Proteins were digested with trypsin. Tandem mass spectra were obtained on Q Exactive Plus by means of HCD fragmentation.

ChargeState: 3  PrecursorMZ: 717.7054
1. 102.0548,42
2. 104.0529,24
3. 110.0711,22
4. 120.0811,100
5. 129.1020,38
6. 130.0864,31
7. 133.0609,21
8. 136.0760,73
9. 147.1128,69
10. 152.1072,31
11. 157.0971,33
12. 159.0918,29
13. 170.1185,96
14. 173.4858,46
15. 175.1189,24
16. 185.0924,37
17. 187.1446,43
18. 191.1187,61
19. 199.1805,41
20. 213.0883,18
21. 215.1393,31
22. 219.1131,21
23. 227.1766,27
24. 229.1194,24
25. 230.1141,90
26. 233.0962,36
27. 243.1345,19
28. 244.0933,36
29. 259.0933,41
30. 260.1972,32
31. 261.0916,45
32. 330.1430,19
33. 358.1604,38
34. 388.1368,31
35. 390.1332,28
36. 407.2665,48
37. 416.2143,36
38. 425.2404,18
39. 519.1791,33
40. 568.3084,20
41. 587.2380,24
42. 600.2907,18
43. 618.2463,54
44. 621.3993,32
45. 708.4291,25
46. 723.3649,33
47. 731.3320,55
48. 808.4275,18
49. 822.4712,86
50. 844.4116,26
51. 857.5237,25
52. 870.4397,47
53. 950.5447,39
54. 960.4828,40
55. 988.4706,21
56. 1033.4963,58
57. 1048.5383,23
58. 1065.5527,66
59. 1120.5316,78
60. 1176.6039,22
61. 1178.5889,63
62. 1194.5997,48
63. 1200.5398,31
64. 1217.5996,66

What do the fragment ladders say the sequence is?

Precursor at m/z 717.7054 and 3+, hence neutral mass 2150.094 Da.

y series, reading in from the C-terminus, initial value water plus a proton (19.018):
y1 147.1128: +128.0950 = K
y2 260.1972: +113.0844 = L/I
y3 407.2665: +147.0693 = F
y(n) 621.3993: +214.1328 = possibly L/I + T (order not shown)
y(n) 708.4291: +87.0298 = S
y(n) 822.4712: +114.0421 = N
y(n) 950.5447: +128.0735 = Q
y(n) 1065.5527: +115.0080 = D
y(n) 1194.5997: +129.0470 = E
Delta (MH+ - last y): 956.50 = residues left unassigned

b series, read from the N-terminus, starting from a proton (1.007):
b2 261.0916: +260.0843 = possibly E + M (order not shown)
b3 390.1332: +129.0416 = E
b4 519.1791: +129.0459 = E
b5 618.2463: +99.0672 = V
b6 731.3320: +113.0857 = L/I
b7 844.4116: +113.0796 = L/I

Given the precursor mass, the b ion at 844.4116 and the y ion at 1194.5997 break bonds that are 113.10 apart: L/I

These singly charged ions give only part of the sequence: [260.0843]EEVLLLEDQNS[214.1328]FLK. I and L are not distinguished.

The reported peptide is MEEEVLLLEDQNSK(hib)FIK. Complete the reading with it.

260.0843 = ME (calculated 260.083)
214.1328 = K(hib) (calculated 214.132)
Its calculated mass is 2150.082 Da, and the precursor gives 2150.094.

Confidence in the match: strong, 90%
Peak labels:
102.0548,Imm-E
104.0529,Imm-M
120.0811,Imm-F
129.1020,y1-H2O
130.0864,y1-NH3
147.1128,y1
233.0962,a2
260.1972,y2
261.0916,b2
330.1430,int(QNS)
358.1604,int(EEV)
388.1368,int(EEE)
390.1332,b3
407.2665,y3
416.2143,int(NSK(hib))
519.1791,b4
618.2463,b5
621.3993,y4
708.4291,y5
731.3320,b6
822.4712,y6
844.4116,b7
950.5447,y7
1048.5383,y8-NH3
1065.5527,y8
1176.6039,y9-H2O
1194.5997,y9